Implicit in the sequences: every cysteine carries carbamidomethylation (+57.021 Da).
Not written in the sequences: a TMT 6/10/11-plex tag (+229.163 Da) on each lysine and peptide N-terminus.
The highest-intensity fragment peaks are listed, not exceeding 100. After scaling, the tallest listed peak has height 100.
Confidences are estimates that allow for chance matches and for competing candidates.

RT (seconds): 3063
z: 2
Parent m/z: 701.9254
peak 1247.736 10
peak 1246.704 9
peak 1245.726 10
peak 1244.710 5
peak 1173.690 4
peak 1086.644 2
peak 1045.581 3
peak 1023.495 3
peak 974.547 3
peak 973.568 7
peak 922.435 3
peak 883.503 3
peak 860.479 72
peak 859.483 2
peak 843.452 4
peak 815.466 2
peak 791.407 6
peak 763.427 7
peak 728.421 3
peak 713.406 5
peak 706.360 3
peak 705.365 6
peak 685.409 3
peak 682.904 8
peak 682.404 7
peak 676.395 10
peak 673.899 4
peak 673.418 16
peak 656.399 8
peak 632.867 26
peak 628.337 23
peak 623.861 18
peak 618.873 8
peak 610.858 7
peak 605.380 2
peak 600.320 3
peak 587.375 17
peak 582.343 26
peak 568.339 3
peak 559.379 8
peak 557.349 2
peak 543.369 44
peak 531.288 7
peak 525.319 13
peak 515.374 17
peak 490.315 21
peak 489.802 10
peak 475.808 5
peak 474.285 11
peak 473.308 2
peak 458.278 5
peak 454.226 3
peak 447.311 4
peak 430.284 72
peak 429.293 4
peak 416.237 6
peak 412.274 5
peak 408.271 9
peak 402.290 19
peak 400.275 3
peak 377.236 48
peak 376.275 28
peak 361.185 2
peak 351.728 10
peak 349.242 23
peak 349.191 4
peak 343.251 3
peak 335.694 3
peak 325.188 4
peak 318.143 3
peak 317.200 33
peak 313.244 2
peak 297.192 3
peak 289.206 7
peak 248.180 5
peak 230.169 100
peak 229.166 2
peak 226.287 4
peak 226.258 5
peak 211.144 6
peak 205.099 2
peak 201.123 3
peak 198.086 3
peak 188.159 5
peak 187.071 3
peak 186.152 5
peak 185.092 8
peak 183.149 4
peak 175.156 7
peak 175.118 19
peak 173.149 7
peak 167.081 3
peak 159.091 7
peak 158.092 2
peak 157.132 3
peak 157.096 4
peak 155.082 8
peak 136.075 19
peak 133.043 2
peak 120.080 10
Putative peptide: SLIPSWNK (prob. 0.99)
Mods: only the fixed ones
Molecular formula: C60[13C]8H109N13[15N]2O16
Calculated monoisotopic mass: 1401.8386 Da
Precursor error: -1.7 ppm
Intensity explained: 43%
Cleavages seen: 7 of 7
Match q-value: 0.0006
Protein's organism: Homo sapiens
Observed mass: 1401.836 Da
Order taken from the database: none
Peaks accounted for: 159.091 [imm W]; 230.169 [whole tag]; 289.206 [a(1)]; 317.200 [b(1)]; 376.275 [y(1)]; 402.290 [a(2)]; 412.274 [b(2)-H2O]; 430.284 [b(2)]; 490.315 [y(2)]; 515.374 [a(3)]; 543.369 [b(3)]; 676.395 [y(3)]; 763.427 [y(4)]; 843.452 [y(5)-NH3]; 860.479 [y(5)]; 973.568 [y(6)]; 1086.644 [y(7)]

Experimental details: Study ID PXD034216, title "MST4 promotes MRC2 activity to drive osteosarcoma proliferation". The sample originates from Homo sapiens. Sample conditions: strain: SaOS-2; material: osteosarcoma cells; tmt mix: MST4 overexpression and empty vector control, three replicates each. Proteins were digested with trypsin. The mass spectrometer used was Orbitrap Fusion, with HCD as the fragmentation method.